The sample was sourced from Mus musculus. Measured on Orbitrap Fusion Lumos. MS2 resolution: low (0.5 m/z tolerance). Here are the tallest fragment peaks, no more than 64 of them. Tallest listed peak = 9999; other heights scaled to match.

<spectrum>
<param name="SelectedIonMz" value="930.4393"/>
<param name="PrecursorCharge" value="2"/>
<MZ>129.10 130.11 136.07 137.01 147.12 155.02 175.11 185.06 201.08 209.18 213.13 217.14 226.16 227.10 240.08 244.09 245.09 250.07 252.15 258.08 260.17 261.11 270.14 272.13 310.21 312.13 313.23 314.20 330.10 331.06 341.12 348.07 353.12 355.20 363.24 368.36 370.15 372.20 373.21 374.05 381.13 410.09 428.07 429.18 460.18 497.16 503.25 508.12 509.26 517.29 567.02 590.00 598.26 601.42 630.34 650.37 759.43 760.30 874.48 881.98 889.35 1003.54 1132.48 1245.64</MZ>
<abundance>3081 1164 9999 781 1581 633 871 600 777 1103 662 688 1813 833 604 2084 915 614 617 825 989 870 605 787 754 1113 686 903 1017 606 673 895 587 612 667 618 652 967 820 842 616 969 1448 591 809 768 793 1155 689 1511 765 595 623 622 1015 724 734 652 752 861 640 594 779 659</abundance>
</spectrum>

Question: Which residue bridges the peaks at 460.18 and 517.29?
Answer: Peak-to-peak difference 57.11; matches glycine (G), residue mass 57.02.

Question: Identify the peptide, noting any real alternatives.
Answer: DKS[+79.9663]GFIEEDELGSILK - 0.99

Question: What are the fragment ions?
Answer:
- y(1)-H2O, 129.10
- y(1), 147.12
- b(2)-H2O, 226.16
- b(2), 244.09
- y(2), 260.17
- y(3)-H2O, 355.20
- b(4)-H3PO4, 370.15
- y(3), 373.21
- y(4), 460.18
- y(5), 517.29
- b(5)-NH3, 598.26
- y(6) or b(6)-H3PO4, 630.34
- y(8), 874.48
- b(10)-H3PO4, 1132.48

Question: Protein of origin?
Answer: Parvalbumin alpha (Pvalb, P32848), residues 54 to 69.

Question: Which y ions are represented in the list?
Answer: y1, y2, y3, y4, y5 and y8.

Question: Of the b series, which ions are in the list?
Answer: b2.

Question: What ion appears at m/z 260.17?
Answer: Identity of m/z 260.17: y(2) - the last 2 residues (LK), charge 1+.